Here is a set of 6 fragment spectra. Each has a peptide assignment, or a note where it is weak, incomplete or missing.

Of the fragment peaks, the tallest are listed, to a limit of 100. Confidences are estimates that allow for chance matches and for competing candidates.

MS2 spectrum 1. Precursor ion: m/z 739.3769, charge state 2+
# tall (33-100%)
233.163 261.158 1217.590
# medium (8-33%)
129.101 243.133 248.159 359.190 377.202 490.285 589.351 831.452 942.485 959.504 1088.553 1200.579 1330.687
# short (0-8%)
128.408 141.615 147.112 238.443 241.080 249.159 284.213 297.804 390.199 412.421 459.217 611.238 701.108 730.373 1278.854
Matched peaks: 147.112 y1, 248.159 y2, 377.202 y3, 490.285 y4, 589.351 y5, 831.452 y7, 959.504 y8, 1088.553 y9, 1217.590 y10, 1330.687 y11, 261.158 b2, 390.199 b3, 129.101 y1-H2O, 359.190 y3-H2O, 942.485 y8-NH3, 233.163 a2, 730.373 precursor-H2O++, 243.133 int(LE)
Call: FLEQ[Deamidated]QNQVLETK (prob. 98%)
Chemical formula: C65H104N16O23 | Calculated mass: 1476.7460 Da | Taxon: Mus musculus

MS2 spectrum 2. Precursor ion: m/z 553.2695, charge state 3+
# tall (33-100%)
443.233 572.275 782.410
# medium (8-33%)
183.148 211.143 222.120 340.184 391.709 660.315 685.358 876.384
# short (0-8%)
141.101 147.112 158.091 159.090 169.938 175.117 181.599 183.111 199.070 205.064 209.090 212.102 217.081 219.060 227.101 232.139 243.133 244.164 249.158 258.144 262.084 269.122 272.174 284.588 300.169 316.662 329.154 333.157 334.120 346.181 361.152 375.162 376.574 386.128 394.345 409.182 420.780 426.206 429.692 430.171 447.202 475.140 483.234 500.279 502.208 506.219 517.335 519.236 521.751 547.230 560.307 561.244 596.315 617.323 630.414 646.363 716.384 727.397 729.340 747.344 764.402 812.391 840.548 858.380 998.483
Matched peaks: 175.117 y1, 232.139 y2, 346.181 y3, 443.233 y4, 222.120 y4++, 572.275 y5, 685.358 y6, 782.410 y7, 391.709 y7++, 998.483 y9, 300.169 b2, 447.202 b3, 561.244 b5, 660.315 b6, 747.344 b7, 876.384 b8, 158.091 y1-NH3, 329.154 y3-NH3, 426.206 y4-NH3, 764.402 y7-H2O, 596.315 b6-CH4SO, 729.340 b7-H2O, 812.391 b8-CH4SO, 858.380 b8-H2O, 272.174 a2, 183.148 int(PL-CO), 199.070 int(SE-H2O), 205.064 int(M[Oxidation]G), 209.090 int(EP-H2O), 211.143 int(PL), 212.102 int(PN), 217.081 int(SE), 227.101 int(EP), 243.133 int(LE), 262.084 int(M[Oxidation]GG), 269.122 int(PNG), 334.120 int(WM[Oxidation]), 340.184 int(EPL), 361.152 int(M[Oxidation]GGV), 159.090 imm. W
Call: IWM[Oxidation]GGVSEPLEPNGR (prob. 98%)
Chemical formula: C72H112N20O23S | Calculated mass: 1656.7930 Da | Taxon: Mus musculus | Peptide ends: one end was not made by the enzyme

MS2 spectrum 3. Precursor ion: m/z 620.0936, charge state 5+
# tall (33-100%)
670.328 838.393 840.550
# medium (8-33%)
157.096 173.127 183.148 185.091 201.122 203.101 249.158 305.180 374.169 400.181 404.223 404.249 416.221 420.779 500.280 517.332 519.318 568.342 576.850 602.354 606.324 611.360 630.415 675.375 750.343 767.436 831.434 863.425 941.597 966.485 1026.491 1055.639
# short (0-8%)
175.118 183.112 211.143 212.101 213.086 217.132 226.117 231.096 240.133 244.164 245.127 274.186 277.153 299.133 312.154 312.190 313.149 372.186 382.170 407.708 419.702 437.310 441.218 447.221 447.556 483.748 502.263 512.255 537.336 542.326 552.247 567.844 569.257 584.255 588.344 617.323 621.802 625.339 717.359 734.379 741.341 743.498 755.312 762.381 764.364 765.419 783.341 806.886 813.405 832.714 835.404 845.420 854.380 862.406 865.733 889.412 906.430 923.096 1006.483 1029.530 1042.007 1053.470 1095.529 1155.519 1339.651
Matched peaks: 175.118 y1, 569.257 y4, 741.341 y6, 838.393 y7, 419.702 y7++, 966.485 y8, 483.748 y8++, 1095.529 y9, 621.802 y10++, 1339.651 y11, 670.328 y11++, 447.221 y11+++, 750.343 y12++, 806.886 y13++, 906.430 y15++, 1006.483 y17++, 1042.007 y18++, 201.122 b2, 862.406 y14-NH3++, 183.112 b2-H2O, 312.154 b3-H2O, 584.255 b11-H2O++, 173.127 a2, 374.169 int(PFE), 502.263 int(PFEK), 447.556 y11+++ M+1
Call: VTETAVDC[Carbamidomethyl]HATVAQLC[Carbamidomethyl]PFEKPATHC[Carbamidomethyl]PR selected as M+1 (prob. 99%)
Chemical formula: C131H207N39O42S3 | Calculated mass: 3094.4423 Da | Taxon: Mus musculus

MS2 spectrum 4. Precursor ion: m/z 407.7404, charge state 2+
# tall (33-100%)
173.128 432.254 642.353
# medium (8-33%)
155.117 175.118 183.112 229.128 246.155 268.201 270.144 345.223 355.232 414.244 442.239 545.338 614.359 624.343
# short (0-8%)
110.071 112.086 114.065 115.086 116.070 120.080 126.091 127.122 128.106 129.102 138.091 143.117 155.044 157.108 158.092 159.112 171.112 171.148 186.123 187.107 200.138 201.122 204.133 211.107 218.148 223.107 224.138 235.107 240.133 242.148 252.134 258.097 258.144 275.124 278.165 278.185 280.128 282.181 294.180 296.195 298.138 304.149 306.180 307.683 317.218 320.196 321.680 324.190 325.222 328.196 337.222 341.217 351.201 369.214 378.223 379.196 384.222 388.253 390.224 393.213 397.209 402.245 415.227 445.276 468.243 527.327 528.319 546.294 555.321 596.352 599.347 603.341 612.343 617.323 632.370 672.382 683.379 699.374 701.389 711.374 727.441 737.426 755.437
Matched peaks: 175.118 y1, 246.155 y2, 345.223 y3, 432.254 y4, 545.338 y5, 614.359 y6, 307.683 y6++, 727.441 y7, 201.122 b2, 270.144 b3, 157.108 y1-H2O, 158.092 y1-NH3, 229.128 y2-NH3, 328.196 y3-NH3, 414.244 y4-H2O, 415.227 y4-NH3, 527.327 y5-H2O, 596.352 y6-H2O, 183.112 b2-H2O, 252.134 b3-H2O, 173.128 a2, 242.148 a3, 143.117 int(VA-CO), 159.112 int(SV-CO), 171.112 int(VA), 187.107 int(SV), 240.133 int(SVA-H2O), 258.144 int(SVA), 278.185 int(IS[Dehydrated]I-H2O), 296.195 int(IS[Dehydrated]I), 369.214 int(S[Dehydrated]ISV), 112.086 imm. R-NH3
Call: SIS[Dehydrated]ISVAR (prob. 90%)
Chemical formula: C35H63N11O11 | Calculated mass: 813.4709 Da | Taxon: Homo sapiens

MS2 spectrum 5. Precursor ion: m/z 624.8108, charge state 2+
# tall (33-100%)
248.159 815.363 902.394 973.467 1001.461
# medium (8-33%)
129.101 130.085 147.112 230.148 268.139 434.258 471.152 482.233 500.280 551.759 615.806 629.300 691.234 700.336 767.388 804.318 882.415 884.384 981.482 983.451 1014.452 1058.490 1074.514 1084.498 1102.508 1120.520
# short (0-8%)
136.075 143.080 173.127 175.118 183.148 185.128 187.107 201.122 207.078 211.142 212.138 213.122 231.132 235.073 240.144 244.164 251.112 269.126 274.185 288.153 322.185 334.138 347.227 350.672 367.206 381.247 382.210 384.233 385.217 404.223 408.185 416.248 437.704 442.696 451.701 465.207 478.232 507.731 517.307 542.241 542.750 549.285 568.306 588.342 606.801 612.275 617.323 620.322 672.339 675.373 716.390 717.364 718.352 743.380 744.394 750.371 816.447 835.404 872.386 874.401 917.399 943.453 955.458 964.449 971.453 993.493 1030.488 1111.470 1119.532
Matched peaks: 147.112 y1, 248.159 y2, 347.227 y3, 434.258 y4, 549.285 y5, 620.322 y6, 767.388 y7, 882.415 y8, 981.482 y9, 268.139 b2, 367.206 b3, 482.233 b4, 629.300 b5, 700.336 b6, 350.672 b6++, 815.363 b7, 408.185 b7++, 902.394 b8, 451.701 b8++, 1001.461 b9, 1102.508 b10, 551.759 b10++, 129.101 y1-H2O, 130.085 y1-NH3, 230.148 y2-H2O, 231.132 y2-NH3, 416.248 y4-H2O, 964.449 y9-NH3, 251.112 b2-NH3, 465.207 b4-NH3, 612.275 b5-NH3, 884.384 b8-H2O, 442.696 b8-H2O++, 983.451 b9-H2O, 1084.498 b10-H2O, 542.750 b10-H2O++, 240.144 a2, 672.339 a6, 874.401 a8, 973.467 a9, 1074.514 a10, 615.806 precursor-H2O++, 173.127 int(VT-CO), 187.107 int(SV), 201.122 int(VT), 288.153 int(SVT), 334.138 int(DFA)
Call: [Glu->pyro-Glu]-ERVDFADSVTK (prob. 70%)

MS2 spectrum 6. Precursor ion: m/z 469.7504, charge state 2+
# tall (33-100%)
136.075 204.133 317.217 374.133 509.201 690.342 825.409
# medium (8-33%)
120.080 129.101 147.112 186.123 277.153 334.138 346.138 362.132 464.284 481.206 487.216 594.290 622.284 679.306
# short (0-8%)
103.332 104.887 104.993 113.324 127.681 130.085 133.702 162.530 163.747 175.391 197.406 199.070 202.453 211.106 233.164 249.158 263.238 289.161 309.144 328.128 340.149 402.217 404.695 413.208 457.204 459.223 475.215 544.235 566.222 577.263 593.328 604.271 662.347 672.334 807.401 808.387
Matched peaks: 147.112 y1, 204.133 y2, 317.217 y3, 464.284 y4, 593.328 y5, 662.347 y6, 825.409 y7, 413.208 y7++, 277.153 b2, 475.215 b4, 622.284 b5, 129.101 y1-H2O, 130.085 y1-NH3, 186.123 y2-H2O, 807.401 y7-H2O, 808.387 y7-NH3, 404.695 y7-NH3++, 457.204 b4-H2O, 604.271 b5-H2O, 249.158 a2, 594.290 a5, 199.070 int(S[Dehydrated]E), 328.128 int(S[Dehydrated]EF-H2O), 346.138 int(S[Dehydrated]EF), 362.132 int(YS[Dehydrated]E), 459.223 int(S[Dehydrated]EFL), 509.201 int(YS[Dehydrated]EF), 120.080 imm. F, 136.075 imm. Y
Call: LYS[Dehydrated]EFLGK (prob. 90%)
Chemical formula: C46H67N9O12 | Calculated mass: 937.4909 Da

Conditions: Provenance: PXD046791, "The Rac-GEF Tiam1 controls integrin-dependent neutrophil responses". Species of origin: Mus musculus. The sample: material: neutrophils; treatment: fMLP; bait GST-Rac1-G15A; extract: GST-Rac1-G15A pull-down, high-pH reversed-phase fractions. Digestion was done with trypsin. Setup: Orbitrap Fusion Lumos, HCD.